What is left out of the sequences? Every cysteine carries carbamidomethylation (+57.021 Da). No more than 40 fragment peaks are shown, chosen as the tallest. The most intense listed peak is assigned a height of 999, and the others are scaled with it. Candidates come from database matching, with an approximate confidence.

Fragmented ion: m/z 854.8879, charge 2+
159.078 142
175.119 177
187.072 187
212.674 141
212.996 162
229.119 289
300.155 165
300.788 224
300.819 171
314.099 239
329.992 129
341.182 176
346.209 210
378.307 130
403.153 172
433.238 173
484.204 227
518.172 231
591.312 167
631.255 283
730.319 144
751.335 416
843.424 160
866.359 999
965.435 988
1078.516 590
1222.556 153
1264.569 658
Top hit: LN[Deamidated]SEGELVDCGTSAQK (confidence 98%)
PTMs: deamidation on N2 | Precursor error: -0.5 ppm | Matched intensity: 72% | Bonds covered: 9 of 15 | Observed mass: 1707.761 Da
Assigned peaks: y8 = 866.359; y9 = 965.435; y12 = 1264.569; y10 = 1078.516; y7 = 751.335; b2 = 229.119; b6 = 631.255; b5-18 = 484.204; y3 = 346.209; int(EG) = 187.072; y4 = 433.238; y6 = 591.312; int(GEL) = 300.155; b8 = 843.424; int(GT) = 159.078

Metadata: The material is from Rattus norvegicus. Sample details: strain: Sprague-Dawley; material: liver; treatment: none (standard diet alone); dose: 0 mg/kg body weight; medium: standard diet; time: 12 weeks. Proteins were digested with trypsin. Measured on Q Exactive (HCD).